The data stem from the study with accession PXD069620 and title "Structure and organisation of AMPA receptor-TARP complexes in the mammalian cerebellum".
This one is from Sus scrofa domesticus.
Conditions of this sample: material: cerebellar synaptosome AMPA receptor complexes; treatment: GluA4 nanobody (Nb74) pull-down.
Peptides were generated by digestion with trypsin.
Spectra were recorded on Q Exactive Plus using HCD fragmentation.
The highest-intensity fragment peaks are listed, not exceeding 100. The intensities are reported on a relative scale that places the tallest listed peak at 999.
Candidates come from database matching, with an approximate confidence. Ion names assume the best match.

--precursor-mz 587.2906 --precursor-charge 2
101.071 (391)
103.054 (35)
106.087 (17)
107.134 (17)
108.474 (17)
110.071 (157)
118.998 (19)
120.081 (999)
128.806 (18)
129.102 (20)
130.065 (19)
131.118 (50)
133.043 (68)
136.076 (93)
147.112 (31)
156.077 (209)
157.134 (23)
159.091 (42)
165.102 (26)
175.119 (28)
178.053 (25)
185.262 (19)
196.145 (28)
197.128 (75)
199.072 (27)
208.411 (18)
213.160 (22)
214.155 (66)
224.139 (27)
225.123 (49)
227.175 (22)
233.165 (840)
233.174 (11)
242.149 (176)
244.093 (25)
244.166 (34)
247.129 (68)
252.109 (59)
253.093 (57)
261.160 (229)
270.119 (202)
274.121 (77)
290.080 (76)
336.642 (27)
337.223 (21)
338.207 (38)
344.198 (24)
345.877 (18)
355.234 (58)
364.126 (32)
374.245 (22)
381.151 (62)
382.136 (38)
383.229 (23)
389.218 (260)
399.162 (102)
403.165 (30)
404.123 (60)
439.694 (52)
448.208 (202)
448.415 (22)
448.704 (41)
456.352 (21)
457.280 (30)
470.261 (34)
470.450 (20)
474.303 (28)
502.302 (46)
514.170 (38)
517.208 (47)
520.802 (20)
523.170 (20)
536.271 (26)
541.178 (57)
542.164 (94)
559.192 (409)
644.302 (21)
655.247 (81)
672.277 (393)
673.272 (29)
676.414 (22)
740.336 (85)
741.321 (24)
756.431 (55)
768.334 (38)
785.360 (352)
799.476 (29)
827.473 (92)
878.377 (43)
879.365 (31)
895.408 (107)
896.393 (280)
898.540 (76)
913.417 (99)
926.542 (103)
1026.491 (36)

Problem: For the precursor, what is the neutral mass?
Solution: A neutral mass of 1172.567 Da follows from (m/z − 1.00728) × 2.

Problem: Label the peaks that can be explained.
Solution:
101.071	imm(Q)
110.071	imm(H)
120.081	imm(F)
133.043	imm(C(cam))
156.077	y1
214.155	int LQ-28
227.175	int LL
233.165	a2
242.149	int LQ
244.093	int EN
252.109	y2-18
253.093	y2-17
261.160	b2
270.119	y2
274.121	int LC[Carbamidomethyl]
290.080	int C[Carbamidomethyl]E
336.642	y5(2+)
355.234	int LQL
381.151	y3-18
382.136	y3-17
389.218	b3
399.162	y3
403.165	int LC[Carbamidomethyl]E
404.123	int C[Carbamidomethyl]EN
448.208	y7-18(2+)
448.704	y7-17(2+)
502.302	b4
517.208	int LC[Carbamidomethyl]EN
541.178	y4-18
542.164	y4-17
559.192	y4
655.247	y5-17
672.277	y5
768.334	y6-17
785.360	y6
895.408	y7-18
896.393	y7-17
913.417	y7

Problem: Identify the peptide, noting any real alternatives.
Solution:
* FLQLLC[Carbamidomethyl]ENH (prob. 0.99)

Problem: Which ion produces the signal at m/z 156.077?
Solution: That peak, m/z 156.077, is y1: the last residue (H), charge 1+.